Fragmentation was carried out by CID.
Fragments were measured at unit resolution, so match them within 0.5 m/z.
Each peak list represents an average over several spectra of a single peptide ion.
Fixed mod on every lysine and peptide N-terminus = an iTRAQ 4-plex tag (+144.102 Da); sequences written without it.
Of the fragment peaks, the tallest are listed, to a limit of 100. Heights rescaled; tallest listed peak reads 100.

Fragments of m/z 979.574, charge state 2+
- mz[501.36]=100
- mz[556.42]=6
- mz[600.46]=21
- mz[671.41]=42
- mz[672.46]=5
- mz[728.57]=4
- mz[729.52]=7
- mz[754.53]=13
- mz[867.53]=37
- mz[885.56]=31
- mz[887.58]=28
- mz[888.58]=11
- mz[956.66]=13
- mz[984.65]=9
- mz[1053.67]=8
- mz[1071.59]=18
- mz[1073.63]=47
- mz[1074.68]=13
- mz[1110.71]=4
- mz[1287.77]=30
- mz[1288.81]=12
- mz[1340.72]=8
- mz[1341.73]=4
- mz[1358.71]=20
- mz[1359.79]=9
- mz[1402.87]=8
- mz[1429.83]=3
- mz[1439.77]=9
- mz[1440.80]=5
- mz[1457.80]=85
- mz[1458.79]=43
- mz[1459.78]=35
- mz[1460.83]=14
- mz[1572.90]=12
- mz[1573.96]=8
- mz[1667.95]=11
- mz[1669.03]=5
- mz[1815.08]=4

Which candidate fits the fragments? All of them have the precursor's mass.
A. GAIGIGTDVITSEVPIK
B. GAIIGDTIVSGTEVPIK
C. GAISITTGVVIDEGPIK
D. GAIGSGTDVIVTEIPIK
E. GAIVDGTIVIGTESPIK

B: GAIIGDTIVSGTEVPIK. Matched b and y ions stand at 9 for A, 17 for B, 4 for C, 4 for D and 6 for E.

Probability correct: 0.99
Fragment annotation:
501.36	y(3)
600.46	y(4)
729.52	y(5)
887.58	y(7)
1073.63	y(9)
1287.77	y(11)
1402.87	y(12)
1459.78	y(13)
1572.90	y(14)
556.42	b(5)
671.41	b(6)
885.56	b(8)
984.65	b(9)
1071.59	b(10)
1358.71	b(13)
1457.80	b(14)
1667.95	b(16)
754.53	b(7)-H2O
867.53	b(8)-H2O
1053.67	b(10)-H2O
1110.71	b(11)-H2O
1340.72	b(13)-H2O
1439.77	b(14)-H2O
1429.83	a(14)
956.66	a(9) or y(8)-H2O
672.46	b(6)+i
888.58	y(7)+i
1074.68	y(9)+i
1288.81	y(11)+i
1359.79	b(13)+i
1458.79	b(14)+i
1460.83	y(13)+i
1573.96	y(14)+i